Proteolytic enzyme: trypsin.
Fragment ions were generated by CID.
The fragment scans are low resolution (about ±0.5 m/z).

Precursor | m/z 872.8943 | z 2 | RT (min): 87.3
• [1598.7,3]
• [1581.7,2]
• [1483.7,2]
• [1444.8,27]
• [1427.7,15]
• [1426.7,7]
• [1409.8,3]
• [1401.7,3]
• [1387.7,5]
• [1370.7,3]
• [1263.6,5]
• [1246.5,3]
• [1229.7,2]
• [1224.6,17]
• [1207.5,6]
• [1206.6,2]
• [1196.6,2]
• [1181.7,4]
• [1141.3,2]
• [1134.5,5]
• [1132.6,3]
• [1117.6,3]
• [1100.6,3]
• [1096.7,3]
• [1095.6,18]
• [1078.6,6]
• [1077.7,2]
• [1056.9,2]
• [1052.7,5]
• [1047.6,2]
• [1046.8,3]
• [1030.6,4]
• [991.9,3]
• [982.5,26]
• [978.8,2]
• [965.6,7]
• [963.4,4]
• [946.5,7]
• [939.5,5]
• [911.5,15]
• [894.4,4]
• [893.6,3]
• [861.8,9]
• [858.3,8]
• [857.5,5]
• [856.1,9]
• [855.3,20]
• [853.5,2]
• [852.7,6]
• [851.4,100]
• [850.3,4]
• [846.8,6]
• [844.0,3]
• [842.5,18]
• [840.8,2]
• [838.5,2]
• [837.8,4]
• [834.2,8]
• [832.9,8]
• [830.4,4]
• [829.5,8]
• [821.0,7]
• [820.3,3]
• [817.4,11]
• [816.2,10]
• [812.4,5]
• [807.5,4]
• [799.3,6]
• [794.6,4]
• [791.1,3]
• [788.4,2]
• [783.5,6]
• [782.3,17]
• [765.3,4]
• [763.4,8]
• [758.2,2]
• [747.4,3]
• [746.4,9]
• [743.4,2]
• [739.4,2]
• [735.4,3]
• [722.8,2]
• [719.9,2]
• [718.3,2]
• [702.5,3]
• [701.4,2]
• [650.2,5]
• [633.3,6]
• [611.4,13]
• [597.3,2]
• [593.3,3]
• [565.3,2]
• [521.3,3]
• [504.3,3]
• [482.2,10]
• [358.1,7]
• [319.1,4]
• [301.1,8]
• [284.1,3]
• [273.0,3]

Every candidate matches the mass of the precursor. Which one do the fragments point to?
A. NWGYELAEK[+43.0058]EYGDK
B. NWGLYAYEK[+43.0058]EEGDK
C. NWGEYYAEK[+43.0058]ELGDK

Selected: A, NWGYELAEK[+43.0058]EYGDK. Compare the matched b and y ions: 24 for A, 10 for B and 13 for C.

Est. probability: 90%
Labelled peaks:
mz,ion
273.0,a(2)
284.1,b(2)-NH3
319.1,y(3)
358.1,b(3)
482.2,y(4)
504.3,b(4)-NH3
521.3,b(4)
593.3,y(5)-H2O
611.4,y(5)
633.3,b(5)-NH3
650.2,b(5)
735.4,a(6)
746.4,b(6)-NH3
747.4,b(6)-NH3 M+1
763.4,b(6)
765.3,y(6)-NH3
782.3,y(6)
783.5,y(6) M+1
816.2,y(13)²⁺
817.4,b(7)-NH3
894.4,y(7)-NH3
911.5,y(7)
946.5,b(8)-NH3
963.4,b(8)
982.5,y(8)
1077.7,y(9)-H2O
1078.6,y(9)-NH3
1095.6,y(9)
1096.7,y(9) M+1
1117.6,b(9)-NH3
1134.5,b(9)
1206.6,y(10)-H2O
1207.5,y(10)-NH3
1224.6,y(10)
1246.5,b(10)-NH3
1263.6,b(10)
1370.7,y(11)-NH3
1387.7,y(11)
1427.7,y(12)-NH3
1444.8,y(12)
1483.7,b(12)
1581.7,b(13)-NH3
1598.7,b(13)